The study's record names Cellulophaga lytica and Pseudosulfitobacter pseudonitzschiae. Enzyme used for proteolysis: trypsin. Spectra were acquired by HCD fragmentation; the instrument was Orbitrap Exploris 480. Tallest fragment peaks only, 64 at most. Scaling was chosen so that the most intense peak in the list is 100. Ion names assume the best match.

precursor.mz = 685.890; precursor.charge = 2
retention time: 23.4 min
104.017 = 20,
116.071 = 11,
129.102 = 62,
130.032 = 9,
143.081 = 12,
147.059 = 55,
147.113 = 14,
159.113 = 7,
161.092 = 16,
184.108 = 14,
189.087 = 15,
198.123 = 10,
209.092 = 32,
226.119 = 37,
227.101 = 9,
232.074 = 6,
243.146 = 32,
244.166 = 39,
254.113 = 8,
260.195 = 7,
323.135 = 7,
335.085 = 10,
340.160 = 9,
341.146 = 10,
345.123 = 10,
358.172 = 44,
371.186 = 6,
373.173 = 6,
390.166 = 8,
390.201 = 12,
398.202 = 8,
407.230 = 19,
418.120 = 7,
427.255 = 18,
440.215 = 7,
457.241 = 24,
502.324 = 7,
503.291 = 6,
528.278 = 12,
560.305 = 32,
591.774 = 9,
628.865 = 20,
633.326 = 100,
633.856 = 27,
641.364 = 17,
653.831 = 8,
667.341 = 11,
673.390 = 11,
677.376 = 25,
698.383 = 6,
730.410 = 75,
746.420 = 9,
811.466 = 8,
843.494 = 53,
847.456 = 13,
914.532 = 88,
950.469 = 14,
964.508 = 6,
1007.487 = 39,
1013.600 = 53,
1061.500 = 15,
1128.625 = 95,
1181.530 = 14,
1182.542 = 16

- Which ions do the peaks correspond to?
  147.113	y1
390.201	y3
560.305	y5
673.390	y6
730.410	y7
843.494	y8
914.532	y9
1013.600	y10
1128.625	y11
628.865	y12(2+)
243.146	b2
358.172	b3
457.241	b4
528.278	b5
641.364	b6
698.383	b7
811.466	b8
129.102	y1-H2O
373.173	y3-NH3
226.119	b2-NH3
340.160	b3-H2O
341.146	b3-NH3
440.215	b4-NH3
677.376	p-NH3(2+)

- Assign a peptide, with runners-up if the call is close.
  * NKDVALGLGLNEK	99%

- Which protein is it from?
  Two component transcriptional regulator, LuxR family (Celly_2004, F0RDR5, Cellulophaga lytica), residues 166 to 178.

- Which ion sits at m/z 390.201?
  Peak at m/z 390.201, assigned y3: the last 3 residues (NEK), charge 1+.